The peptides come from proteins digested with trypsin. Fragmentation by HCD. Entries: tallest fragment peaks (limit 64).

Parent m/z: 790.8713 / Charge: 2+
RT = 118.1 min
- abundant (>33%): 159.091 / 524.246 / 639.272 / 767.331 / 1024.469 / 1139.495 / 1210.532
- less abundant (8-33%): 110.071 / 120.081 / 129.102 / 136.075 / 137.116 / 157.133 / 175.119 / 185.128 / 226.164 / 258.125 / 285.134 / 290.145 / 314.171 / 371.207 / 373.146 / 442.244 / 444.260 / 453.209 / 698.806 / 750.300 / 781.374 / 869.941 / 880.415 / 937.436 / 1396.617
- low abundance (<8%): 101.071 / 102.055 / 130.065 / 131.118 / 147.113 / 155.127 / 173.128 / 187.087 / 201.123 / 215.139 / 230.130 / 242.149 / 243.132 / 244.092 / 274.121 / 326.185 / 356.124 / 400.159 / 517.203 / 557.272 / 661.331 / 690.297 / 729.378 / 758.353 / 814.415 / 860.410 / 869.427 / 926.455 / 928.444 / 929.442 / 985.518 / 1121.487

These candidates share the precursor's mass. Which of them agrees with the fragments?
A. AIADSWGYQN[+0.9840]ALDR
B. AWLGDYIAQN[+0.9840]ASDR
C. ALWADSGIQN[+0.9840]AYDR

Answer C: ALWADSGIQN[+0.9840]AYDR.

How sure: very high, 99%
Assignments: 101.071 (immonium Q); 136.075 (immonium Y); 157.133 (a2+); 159.091 (immonium W); 175.119 (y1+); 185.128 (b2+); 230.130 (internal-WA-CO); 242.149 (internal-IQ); 244.092 (internal-QN[+0.9840]); 258.125 (internal-WA); 290.145 (y2+); 371.207 (b3+); 442.244 (b4+); 453.209 (y3+); 524.246 (y4+); 557.272 (b5+); 639.272 (y5+); 690.297 (y12-NH3++); 698.806 (y12++); 750.300 (y6-NH3+); 767.331 (y6+); 814.415 (b8+); 880.415 (y7+); 937.436 (y8+); 1024.469 (y9+); 1121.487 (y10-H2O+); 1139.495 (y10+); 1210.532 (y11+); 1396.617 (y12+)